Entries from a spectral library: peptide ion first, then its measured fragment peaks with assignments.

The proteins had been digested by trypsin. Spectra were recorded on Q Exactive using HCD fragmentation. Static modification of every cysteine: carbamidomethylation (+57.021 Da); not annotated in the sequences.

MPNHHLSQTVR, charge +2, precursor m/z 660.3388
<96.773, 10>;
<104.053, 16> imm. M;
<110.072, 15> imm. H;
<129.102, 19>;
<143.118, 72>;
<175.119, 36> y1;
<201.104, 10> a2;
<204.133, 6>;
<216.097, 6> int(SQ);
<226.081, 8>;
<228.115, 8>;
<229.099, 8> b2;
<229.132, 10>;
<235.082, 6>;
<240.133, 6>;
<242.186, 88>;
<244.093, 49>;
<252.109, 18> int(NH);
<258.142, 6>;
<260.197, 11>;
<270.181, 45>;
<275.123, 7> int(HH);
<285.155, 6>;
<325.133, 13> b3-H2O;
<333.175, 7>;
<343.142, 10> b3;
<349.163, 12> int(PNH);
<373.134, 10>;
<374.119, 12>;
<384.224, 48>;
<391.145, 50>;
<401.165, 7>;
<420.738, 20> y7 2+;
<432.244, 8>;
<452.207, 19> a4;
<480.202, 28> b4;
<485.272, 6>;
<489.267, 72> y8 2+;
<490.212, 7>;
<503.288, 7> y4;
<513.265, 22>;
<520.256, 9>;
<528.770, 6>;
<529.260, 10>;
<537.775, 13> y9-NH3 2+;
<546.287, 46> y9 2+;
<586.303, 23> y10-NH3 2+;
<589.262, 9> a5;
<590.326, 43> y5;
<594.814, 81> y10 2+;
<617.255, 20> b5;
<642.350, 33>;
<642.805, 8>;
<643.301, 11>;
<651.330, 36> parent-H2O 2+;
<651.823, 75> parent-NH3 2+;
<703.409, 67> y6;
<730.345, 11> b6;
<840.467, 100> y7;
<977.526, 28> y8;
<978.516, 9>;
<1091.566, 23> y9;
<1092.554, 9>;
<1188.607, 7>
ID confidence: 99%